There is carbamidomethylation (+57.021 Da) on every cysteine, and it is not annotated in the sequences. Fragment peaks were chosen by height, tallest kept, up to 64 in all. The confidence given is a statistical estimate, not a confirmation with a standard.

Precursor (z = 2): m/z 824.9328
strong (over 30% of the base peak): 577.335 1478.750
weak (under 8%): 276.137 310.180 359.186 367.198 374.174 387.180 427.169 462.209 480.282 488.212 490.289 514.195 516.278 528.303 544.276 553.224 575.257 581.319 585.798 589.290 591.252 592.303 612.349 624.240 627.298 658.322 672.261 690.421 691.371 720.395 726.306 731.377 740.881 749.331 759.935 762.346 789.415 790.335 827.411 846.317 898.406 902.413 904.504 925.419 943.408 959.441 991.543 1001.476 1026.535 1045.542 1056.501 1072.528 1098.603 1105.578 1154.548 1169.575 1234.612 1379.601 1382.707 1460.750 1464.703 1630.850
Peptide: GLPFENSDVIPLGYK (confident)
Chemical formula: C77H117N17O23
Calculated monoisotopic mass: 1647.8508 Da
Bonds covered: 10 of 14
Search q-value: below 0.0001
Protein's organism: Flavobacterium johnsoniae
Order taken from the database: G1-L2, P3-F4, D8-V9, Y14-K15
Ion assignments:
1478.75,y13
577.34,y5
1460.75,y13-H2O
658.32,b6
544.28,b5
904.50,y8
1072.53,b10
991.54,y9
1105.58,y10
690.42,y6
1169.58,b11
731.38,y13-NH3²⁺
488.21,int(PFEN)
367.20,y3
1234.61,y11
516.28,a5
480.28,y4
310.18,y2
959.44,b9

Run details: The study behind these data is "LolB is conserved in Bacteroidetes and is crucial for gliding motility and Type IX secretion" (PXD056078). The sample was obtained from Flavobacterium johnsoniae. Peptides were generated by digestion with trypsin. Instrument used: timsTOF Pro.